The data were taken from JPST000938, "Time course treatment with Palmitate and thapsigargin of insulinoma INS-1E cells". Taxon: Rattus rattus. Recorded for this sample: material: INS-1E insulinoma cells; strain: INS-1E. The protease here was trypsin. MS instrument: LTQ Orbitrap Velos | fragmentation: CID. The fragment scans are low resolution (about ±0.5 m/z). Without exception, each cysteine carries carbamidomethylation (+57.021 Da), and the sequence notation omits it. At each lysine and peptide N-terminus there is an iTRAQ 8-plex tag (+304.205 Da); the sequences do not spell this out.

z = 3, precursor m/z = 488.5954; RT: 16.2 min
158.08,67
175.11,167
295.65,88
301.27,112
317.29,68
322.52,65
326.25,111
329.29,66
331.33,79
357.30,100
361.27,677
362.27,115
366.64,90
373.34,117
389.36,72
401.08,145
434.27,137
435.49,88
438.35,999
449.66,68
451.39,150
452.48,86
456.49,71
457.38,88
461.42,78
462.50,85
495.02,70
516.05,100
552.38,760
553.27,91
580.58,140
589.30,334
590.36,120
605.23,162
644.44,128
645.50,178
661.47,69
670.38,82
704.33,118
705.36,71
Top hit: ERAVDIDGER (confidence 99%)
Calculated monoisotopic mass: 1462.7683 Da
Precursor mass error: -2.7 ppm
Neutral mass: 1462.764 Da
Residues whose order the peaks leave open: R2-A3, G8-E9
Annotation:
  438.35 b5²⁺
  552.38 b7²⁺
  361.27 y3
  589.30 y5
  645.50 b9²⁺
  175.11 y1
  434.27 b1
  644.44 b3-NH3
  704.33 y6
  362.27 y3 iso1
  516.05 y9²⁺
  295.65 b2²⁺ or y5²⁺
  331.33 b3²⁺
  705.36 y6 iso1
  495.02 b6²⁺
  661.47 b3
  158.08 y1-NH3